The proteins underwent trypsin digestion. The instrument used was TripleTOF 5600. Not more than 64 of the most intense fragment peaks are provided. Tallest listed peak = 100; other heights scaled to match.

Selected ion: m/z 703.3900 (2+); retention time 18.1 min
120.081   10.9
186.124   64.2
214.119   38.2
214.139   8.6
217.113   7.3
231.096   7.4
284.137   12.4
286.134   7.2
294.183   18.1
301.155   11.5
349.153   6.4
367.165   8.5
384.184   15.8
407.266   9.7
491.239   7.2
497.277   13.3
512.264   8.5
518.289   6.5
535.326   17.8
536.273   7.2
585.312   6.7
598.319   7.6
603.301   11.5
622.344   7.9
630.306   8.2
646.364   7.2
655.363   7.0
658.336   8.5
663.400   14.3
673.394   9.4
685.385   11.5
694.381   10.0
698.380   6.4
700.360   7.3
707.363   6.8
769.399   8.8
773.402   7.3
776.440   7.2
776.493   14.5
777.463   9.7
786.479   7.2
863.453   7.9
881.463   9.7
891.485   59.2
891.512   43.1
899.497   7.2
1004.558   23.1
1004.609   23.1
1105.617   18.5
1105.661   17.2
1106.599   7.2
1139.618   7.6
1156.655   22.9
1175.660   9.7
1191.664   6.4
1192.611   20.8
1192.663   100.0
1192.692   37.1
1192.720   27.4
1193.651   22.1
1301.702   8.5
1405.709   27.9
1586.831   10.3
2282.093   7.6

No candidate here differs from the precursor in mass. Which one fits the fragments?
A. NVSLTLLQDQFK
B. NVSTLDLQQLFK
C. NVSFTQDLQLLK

Answer: B
How many b and y ions does each candidate match? 7 for A, 11 for B and 5 for C.

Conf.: almost certain
Ions assigned: [(294.183, "y2"), (407.266, "y3"), (535.326, "y4"), (891.485, "y7"), (1004.558, "y8"), (1105.617, "y9"), (1192.663, "y10"), (646.364, "y11++"), (214.119, "b2"), (301.155, "b3"), (630.306, "b6"), (518.289, "y4-NH3"), (384.184, "b4-H2O"), (497.277, "b5-H2O"), (186.124, "a2"), (694.381, "precursor-H2O++"), (120.081, "imm(F)")]